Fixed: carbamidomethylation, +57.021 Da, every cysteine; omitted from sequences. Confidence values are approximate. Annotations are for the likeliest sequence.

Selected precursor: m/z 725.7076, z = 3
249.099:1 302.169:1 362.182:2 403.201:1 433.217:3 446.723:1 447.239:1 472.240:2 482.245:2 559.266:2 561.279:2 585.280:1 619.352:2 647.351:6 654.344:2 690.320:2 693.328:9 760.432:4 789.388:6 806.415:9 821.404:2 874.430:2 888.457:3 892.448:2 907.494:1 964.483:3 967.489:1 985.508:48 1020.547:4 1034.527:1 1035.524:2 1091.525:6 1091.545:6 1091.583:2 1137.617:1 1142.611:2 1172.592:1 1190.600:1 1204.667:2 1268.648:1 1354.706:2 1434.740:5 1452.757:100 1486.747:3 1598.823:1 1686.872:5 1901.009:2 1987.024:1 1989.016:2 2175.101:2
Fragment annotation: nothing assigned
Rank 1: none found

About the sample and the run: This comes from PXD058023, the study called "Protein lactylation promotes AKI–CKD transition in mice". The specimen is from Mus musculus. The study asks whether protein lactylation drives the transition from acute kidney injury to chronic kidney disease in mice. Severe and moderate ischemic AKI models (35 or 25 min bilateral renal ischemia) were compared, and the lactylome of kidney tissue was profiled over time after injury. Experimental condition: material: kidney. Protein cleavage by trypsin. Which instrument? timsTOF Pro. Fragment peaks have been charge-reduced to 1+ wherever their charge could be determined.